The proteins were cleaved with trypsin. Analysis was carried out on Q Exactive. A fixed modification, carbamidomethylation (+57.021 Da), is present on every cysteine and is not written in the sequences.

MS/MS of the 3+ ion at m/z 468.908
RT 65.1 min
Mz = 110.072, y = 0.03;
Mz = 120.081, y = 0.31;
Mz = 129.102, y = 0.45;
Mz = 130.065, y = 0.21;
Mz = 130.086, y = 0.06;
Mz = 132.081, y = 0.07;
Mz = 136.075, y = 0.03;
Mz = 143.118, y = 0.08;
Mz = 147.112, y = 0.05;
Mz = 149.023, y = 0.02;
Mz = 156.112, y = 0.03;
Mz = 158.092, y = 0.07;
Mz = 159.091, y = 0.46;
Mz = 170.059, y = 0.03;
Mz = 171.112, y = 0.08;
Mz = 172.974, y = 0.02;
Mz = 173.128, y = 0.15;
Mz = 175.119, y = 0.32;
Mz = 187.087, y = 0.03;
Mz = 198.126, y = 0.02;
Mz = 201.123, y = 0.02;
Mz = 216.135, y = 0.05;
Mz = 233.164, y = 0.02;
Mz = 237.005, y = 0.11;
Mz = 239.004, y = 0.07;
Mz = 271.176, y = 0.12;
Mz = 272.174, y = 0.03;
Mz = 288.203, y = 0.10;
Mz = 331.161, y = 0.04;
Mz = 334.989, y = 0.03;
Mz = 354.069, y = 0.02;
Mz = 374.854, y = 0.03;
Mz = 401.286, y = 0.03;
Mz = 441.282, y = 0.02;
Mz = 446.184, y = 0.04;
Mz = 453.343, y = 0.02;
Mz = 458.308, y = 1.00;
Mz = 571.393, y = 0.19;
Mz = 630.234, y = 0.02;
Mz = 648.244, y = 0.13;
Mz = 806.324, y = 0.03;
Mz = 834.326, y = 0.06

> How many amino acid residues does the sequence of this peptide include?
Number of residues: 12.

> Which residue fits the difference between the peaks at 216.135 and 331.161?
Subtraction gives 115.026, which matches the residue mass of aspartate (D) (115.027).

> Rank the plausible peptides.
SKDDSDWIGLLR (confidence 99%)

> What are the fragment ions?
y4 (458.308); W immonium (159.091); y1 (175.119); y5 (571.393); b6 (648.244); y2-NH3 (271.176); y2 (288.203); internal-IG-CO (143.118); internal-IG (171.112); y1-NH3 (158.092); b7 (834.326); b2 (216.135); b3 (331.161); b4 (446.184); y3 (401.286); y4-NH3 (441.282); b6-H2O (630.234); b2-H2O (198.126)